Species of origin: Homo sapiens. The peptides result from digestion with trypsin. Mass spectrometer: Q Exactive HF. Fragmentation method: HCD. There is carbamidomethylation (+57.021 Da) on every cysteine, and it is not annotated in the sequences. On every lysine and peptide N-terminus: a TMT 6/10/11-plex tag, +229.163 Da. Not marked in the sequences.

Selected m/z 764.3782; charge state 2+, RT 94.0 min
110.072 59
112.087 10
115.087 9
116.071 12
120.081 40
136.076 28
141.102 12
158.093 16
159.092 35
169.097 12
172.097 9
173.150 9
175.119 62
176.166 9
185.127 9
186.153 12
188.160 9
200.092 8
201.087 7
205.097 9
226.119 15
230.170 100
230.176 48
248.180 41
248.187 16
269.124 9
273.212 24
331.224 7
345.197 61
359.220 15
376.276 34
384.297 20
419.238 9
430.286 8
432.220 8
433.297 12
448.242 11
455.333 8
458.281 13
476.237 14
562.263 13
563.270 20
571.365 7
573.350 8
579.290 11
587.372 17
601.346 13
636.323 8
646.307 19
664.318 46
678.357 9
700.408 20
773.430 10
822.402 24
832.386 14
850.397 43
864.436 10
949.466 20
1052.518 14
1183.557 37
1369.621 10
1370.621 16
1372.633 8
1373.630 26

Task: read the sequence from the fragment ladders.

Given a precursor m/z of 764.3782 and a charge of 2+, the neutral mass equals 1526.742 Da.

Beginning at water plus a proton (19.018), read the y ions from the C-terminus:
y1 175.119: +156.101 = R
y ion 432.220: +257.101 = possibly A + W, or C(+57.02) + P, or E + Q
y ion 579.290: +147.070 = F
y ion 678.357: +99.067 = V
y ion 864.436: +186.079 = W
y ion 1052.518: +188.082 = possibly S + T
y ion 1183.557: +131.039 = M
Remainder from the last y ion to MH+: 344.19 = D with the terminal +229.16

We read the b series from the N-terminus, starting from a proton (1.007):
b1 345.197: +344.190 = D with the terminal +229.16
b2 476.237: +131.040 = M
b3 563.270: +87.033 = S
b4 664.318: +101.048 = T
b5 850.397: +186.079 = W
b6 949.466: +99.069 = V

These steps get as far as DMSTWVF{257.101}R, leaving the gaps open.

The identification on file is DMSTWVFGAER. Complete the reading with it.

257.101: GAE, 257.101 by calculation
Calculated mass 1526.739 Da; observed 1526.742 Da.

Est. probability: 0.99
Annotated peaks: 112.087: imm R-NH3, 120.081: imm F, 158.093: y1-NH3, 159.092: imm W, 175.119: y1, 230.170: whole tag, 345.197: b1, 432.220: y4, 448.242: a2, 476.237: b2, 562.263: y5-NH3, 563.270: b3, 579.290: y5, 636.323: a4, 646.307: b4-H2O, 664.318: b4, 678.357: y6, 822.402: a5, 832.386: b5-H2O, 850.397: b5, 864.436: y7, 949.466: b6, 1052.518: y9, 1183.557: y10